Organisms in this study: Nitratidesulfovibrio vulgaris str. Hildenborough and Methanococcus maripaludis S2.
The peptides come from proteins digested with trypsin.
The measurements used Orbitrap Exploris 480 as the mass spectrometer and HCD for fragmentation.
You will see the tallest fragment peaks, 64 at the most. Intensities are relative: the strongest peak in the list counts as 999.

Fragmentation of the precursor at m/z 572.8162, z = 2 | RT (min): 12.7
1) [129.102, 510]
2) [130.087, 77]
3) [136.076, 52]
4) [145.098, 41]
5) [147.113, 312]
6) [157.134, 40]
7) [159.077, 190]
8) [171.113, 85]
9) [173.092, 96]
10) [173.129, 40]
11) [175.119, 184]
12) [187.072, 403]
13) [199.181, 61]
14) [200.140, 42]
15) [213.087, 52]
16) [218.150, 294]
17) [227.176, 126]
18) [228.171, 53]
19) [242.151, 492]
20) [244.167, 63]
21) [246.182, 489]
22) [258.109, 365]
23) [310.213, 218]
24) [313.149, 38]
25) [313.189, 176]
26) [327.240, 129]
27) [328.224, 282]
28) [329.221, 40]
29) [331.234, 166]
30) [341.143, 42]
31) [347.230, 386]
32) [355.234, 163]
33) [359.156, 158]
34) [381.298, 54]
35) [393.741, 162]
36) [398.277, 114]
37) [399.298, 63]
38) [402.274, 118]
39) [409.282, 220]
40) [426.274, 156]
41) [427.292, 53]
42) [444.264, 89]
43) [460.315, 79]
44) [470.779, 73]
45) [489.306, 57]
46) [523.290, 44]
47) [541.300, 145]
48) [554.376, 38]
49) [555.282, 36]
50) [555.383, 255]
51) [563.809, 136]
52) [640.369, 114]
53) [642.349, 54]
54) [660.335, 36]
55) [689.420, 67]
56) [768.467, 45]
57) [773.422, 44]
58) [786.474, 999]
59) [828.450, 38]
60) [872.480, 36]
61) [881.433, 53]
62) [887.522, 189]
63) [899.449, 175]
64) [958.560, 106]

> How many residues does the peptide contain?
Residue count: 11.

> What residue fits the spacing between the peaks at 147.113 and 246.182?
A gap of 99.069 fits valine (V), residue mass 99.068.

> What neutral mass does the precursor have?
M = (m/z − 1.00728) × 2 = 1143.618 Da.

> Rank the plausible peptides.
DAATPSIKDVK (near certain)

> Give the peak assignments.
- y1-18, 129.102
- y1-17, 130.087
- int AT-28, 145.098
- y1, 147.113
- a2, 159.077
- int AT, 173.092
- b2, 187.072
- y2-18, 228.171
- y2, 246.182
- b3, 258.109
- int SIK, 329.221
- b4-18, 341.143
- b4, 359.156
- y7^2, 393.741
- int PSIK, 426.274
- y8^2, 444.264
- y9-18^2, 470.779
- y4, 489.306
- int PSIKD, 541.300
- parent-18^2, 563.809
- int PSIKDV, 640.369
- y6, 689.420
- y7-18, 768.467
- y7, 786.474
- b9-18, 881.433
- y8, 887.522
- b9, 899.449
- y9, 958.560

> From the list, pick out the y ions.
y1, y2, y4, y6, y7, y8 and y9.

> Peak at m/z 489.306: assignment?
The peak at m/z 489.306 is y4: the last 4 residues (KDVK), charge 1+.